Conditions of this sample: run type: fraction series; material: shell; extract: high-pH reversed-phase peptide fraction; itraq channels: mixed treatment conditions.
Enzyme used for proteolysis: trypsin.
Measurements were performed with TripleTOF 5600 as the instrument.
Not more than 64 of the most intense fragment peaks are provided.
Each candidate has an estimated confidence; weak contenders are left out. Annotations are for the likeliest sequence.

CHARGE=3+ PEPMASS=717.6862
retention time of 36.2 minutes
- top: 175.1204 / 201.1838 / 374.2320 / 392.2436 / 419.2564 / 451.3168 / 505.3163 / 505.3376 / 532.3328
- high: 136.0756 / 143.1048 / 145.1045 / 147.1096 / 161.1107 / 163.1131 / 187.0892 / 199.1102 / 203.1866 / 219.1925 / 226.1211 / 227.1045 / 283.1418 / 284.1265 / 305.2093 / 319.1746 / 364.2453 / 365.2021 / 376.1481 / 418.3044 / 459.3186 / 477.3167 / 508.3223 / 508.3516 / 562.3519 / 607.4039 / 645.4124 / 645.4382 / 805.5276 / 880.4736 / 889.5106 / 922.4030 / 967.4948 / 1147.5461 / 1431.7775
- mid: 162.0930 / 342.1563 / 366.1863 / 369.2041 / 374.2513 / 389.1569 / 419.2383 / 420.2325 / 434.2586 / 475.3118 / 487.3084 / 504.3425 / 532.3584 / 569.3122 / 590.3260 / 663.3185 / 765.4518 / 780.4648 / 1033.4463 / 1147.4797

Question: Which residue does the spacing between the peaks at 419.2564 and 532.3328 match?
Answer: Spacing 113.0764 -> leucine or isoleucine (L/I), residue mass 113.0841.

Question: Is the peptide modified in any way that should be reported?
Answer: The answer is yes: an iTRAQ 8-plex tag on the N-terminus.

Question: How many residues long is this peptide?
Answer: A total of 15 residues.

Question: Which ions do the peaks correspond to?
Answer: y1 (175.1204); y5 (663.3185); y7 (922.4030); y9 (1147.5461); b1 (419.2564); b2 (532.3328); b3 (645.4124); y8-NH3 (1033.4463); a2 (504.3425)

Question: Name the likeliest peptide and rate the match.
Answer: (+304.21)-NLIMNNPQMQELMDR (0.99)

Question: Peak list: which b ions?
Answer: b1, b2 and b3.

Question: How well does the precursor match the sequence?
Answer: We calculate m/z 717.6936, so the error is -10.3 ppm.